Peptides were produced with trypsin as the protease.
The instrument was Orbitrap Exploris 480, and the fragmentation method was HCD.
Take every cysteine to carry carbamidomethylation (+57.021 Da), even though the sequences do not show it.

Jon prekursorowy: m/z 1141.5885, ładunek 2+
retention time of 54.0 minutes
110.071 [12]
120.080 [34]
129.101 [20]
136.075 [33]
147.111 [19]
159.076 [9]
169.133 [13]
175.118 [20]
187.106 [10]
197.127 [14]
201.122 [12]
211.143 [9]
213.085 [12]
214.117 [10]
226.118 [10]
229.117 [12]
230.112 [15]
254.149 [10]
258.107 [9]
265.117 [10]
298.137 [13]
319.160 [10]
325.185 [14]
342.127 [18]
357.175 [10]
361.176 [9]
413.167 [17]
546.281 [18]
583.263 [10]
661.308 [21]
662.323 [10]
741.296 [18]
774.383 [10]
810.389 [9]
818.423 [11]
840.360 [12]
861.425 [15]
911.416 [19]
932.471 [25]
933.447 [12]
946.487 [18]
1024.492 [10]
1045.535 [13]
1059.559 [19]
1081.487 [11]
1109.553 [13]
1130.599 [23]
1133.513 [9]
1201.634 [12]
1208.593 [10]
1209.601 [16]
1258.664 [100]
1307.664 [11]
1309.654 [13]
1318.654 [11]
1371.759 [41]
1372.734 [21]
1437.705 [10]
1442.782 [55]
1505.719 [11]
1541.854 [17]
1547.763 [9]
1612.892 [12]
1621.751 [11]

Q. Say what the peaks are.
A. 175.118 y1, 187.106 a2, 342.127 internal PDE, 361.176 y3, 583.263 internal PDEAVA, 741.296 b7, 818.423 y8, 840.360 b8, 911.416 b9, 946.487 y9, 1024.492 b10, 1059.559 y10, 1081.487 b11, 1130.599 y11, 1201.634 y12, 1258.664 y13, 1318.654 b14-H2O, 1371.759 y14, 1442.782 y15, 1541.854 y16, 1612.892 y17

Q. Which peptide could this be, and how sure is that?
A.
* DVNPDEAVAIGAAIQGSVLTGER [99%]

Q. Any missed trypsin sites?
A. No missed sites.

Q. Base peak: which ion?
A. The identity of the m/z 1258.664 peak is y13: the last 13 residues (GAAIQGSVLTGER), charge 1+.

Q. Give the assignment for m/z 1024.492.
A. Ion: b10. m/z: 1024.492. Corresponds to the first 10 residues (DVNPDEAVAI), charge 1+.

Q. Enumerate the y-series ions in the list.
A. y1, y3, y8, y9, y10, y11, y12, y13, y14, y15, y16 and y17.